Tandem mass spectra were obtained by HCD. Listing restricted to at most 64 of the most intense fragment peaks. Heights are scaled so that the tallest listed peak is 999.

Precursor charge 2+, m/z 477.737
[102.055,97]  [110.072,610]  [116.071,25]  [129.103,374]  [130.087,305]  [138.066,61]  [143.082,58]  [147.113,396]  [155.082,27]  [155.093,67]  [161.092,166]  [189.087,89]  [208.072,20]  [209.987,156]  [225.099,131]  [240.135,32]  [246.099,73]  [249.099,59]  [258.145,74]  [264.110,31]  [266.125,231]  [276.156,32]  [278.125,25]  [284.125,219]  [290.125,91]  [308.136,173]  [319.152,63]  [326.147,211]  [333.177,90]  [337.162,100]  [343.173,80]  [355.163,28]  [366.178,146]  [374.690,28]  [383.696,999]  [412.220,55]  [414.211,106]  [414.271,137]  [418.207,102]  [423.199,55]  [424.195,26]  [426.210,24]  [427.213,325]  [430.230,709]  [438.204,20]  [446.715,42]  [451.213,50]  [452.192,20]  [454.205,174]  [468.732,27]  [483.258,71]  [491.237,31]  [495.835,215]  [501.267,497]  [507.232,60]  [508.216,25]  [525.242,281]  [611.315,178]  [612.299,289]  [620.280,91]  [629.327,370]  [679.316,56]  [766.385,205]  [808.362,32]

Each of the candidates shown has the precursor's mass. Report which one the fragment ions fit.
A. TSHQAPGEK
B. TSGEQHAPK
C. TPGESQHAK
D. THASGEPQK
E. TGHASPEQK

A fits best.

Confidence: 0.99
Identified fragments: 383.696 = y(7)²⁺; 430.230 = y(4); 110.072 = imm. H; 501.267 = y(5); 147.113 = y(1); 129.103 = y(1)-H2O; 629.327 = y(6); 427.213 = y(8)²⁺; 130.087 = y(1)-NH3; 612.299 = y(6)-NH3; 525.242 = b(5); 266.125 = internal-HQ; 284.125 = internal-PGE; 326.147 = b(3); 766.385 = y(7); 611.315 = y(6)-H2O; 454.205 = b(4); 308.136 = b(3)-H2O; 161.092 = a(2); 225.099 = internal-SH; 418.207 = y(8)-H2O²⁺; 337.162 = internal-HQA; 102.055 = imm. E; 333.177 = y(3); 189.087 = b(2); 258.145 = y(2)-H2O; 483.258 = y(5)-H2O; 507.232 = b(5)-H2O; 679.316 = b(7); 412.220 = y(4)-H2O; 276.156 = y(2); 808.362 = b(8); 374.690 = y(7)-H2O²⁺; 355.163 = internal-APGE; 468.732 = precursor-H2O²⁺; 155.082 = internal-PG; 424.195 = internal-SHQA; 508.216 = b(5)-NH3; 426.210 = a(4)